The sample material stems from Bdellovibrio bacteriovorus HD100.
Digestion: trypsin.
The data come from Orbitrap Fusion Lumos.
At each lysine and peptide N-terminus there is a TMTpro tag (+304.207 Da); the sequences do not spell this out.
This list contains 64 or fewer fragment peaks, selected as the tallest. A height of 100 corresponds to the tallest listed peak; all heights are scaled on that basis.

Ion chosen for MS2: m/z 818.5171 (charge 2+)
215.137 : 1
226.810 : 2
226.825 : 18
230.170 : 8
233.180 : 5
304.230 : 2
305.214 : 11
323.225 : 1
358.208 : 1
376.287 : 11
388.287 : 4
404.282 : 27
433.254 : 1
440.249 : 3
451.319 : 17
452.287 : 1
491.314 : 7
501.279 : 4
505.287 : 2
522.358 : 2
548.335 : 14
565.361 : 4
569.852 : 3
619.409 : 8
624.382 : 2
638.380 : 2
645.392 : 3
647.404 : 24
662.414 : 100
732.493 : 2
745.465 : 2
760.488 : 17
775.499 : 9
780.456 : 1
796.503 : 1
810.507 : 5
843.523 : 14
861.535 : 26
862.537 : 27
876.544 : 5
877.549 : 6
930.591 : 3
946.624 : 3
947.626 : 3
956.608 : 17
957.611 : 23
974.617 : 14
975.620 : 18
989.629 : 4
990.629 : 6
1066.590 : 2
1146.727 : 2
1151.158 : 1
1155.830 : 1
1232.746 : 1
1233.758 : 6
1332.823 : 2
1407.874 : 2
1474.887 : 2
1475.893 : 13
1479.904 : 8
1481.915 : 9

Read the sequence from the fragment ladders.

A precursor at m/z 818.5171 with charge 2+ means a neutral mass of 1635.020 Da.

The y ions, taken from the C-terminus, build up from water plus a proton (19.018):
y1 451.319: +432.301 = K(+304.21)
y2 565.361: +114.042 = N
y3 662.414: +97.053 = P
y4 775.499: +113.085 = L/I
y5 876.544: +101.045 = T
y6 989.629: +113.085 = L/I
y? 1232.746: +243.117 = a gap consistent with G + W, or R + S
Interval from the last y ion to the full peptide (MH+): 403.28 = V with the terminal +304.21

b ions, from the N-terminus, starting at a proton (1.007):
b1 404.282: +403.275 = V with the terminal +304.21
b2 491.314: +87.032 = S
b3 548.335: +57.021 = G
b4 647.404: +99.069 = V
b5 760.488: +113.084 = L/I
b6 861.535: +101.047 = T
b7 974.617: +113.082 = L/I
The last b ion falls 643.40 short of MH+ minus water, which corresponds to a gap of unknown composition

The matched peptide is VSGVLTIPNK, calculated mass 1635.022 Da. Telling L from I takes more than these masses.

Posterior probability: 99%
Fragment ions: 215.137 = int. LT, 305.214 = whole tag, 376.287 = a1, 404.282 = b1, 451.319 = y1, 491.314 = b2, 548.335 = b3, 565.361 = y2, 619.409 = a4, 645.392 = y3-NH3, 647.404 = b4, 662.414 = y3, 732.493 = a5, 760.488 = b5, 775.499 = y4, 843.523 = b6-H2O, 861.535 = b6, 862.537 = b6 iso1, 876.544 = y5, 946.624 = a7, 947.626 = a7 iso1, 956.608 = b7-H2O, 974.617 = b7, 989.629 = y6, 1232.746 = y9